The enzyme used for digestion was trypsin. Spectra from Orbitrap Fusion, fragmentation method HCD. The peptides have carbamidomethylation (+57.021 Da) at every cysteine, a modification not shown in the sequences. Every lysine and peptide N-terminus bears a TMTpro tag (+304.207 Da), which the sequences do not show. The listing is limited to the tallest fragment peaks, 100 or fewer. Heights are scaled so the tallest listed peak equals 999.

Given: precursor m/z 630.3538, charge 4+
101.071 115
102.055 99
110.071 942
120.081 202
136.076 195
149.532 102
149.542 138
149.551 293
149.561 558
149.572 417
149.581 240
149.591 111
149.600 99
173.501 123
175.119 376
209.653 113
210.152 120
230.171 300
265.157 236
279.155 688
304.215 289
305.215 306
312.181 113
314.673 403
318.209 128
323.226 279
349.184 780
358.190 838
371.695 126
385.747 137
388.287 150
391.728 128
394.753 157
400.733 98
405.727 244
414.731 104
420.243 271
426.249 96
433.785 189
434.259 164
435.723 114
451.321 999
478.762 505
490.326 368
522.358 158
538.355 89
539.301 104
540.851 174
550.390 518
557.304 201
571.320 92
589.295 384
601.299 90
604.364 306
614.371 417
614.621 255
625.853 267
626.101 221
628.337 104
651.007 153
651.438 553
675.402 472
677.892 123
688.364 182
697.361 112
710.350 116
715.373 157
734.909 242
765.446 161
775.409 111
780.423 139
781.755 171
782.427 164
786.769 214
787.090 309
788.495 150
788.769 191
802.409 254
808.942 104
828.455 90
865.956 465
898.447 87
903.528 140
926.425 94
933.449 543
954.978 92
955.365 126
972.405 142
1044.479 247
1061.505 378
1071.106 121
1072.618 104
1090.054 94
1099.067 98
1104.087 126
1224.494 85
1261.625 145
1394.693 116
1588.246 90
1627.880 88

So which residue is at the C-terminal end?
K, lysine.

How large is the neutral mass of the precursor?
Taking the proton mass 1.00728 off the m/z and then multiplying by 4 gives 2517.386 Da.

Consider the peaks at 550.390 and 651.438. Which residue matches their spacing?
The difference is 101.048, which corresponds to threonine (T), residue mass 101.048.

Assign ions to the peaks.
451.32 y1 +K; 550.39 y2 +V; 651.44 y3 +T; 788.50 y4 +H; 394.75 y4^2+; 903.53 y5 +D; 433.79 b2^2+ +KE; 490.33 b3^2+ +I; 540.85 b4^2+ +T; 677.89 b6^2+ +CN; 734.91 b7^2+ +N; 865.96 b9^2+ +FD; 385.75 y4-H2O^2+; 625.85 parent-H2O^4+; 626.10 parent-NH3^4+; 102.06 immonium E; 110.07 immonium H; 120.08 immonium F; 305.22 intact tag

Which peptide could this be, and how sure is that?
KEITCNNFDHTVK (0.99)
Another precursor seems to contribute: DHASIQMNVAEVDR, 3+, precursor 630.32. Ions: 175.12 y1; 557.30 b2; 589.30 y5; 628.34 b3; 688.36 y6; 715.37 b4; 802.41 y7; 828.46 b5; 933.45 y8; 1061.51 y9; 1261.63 y11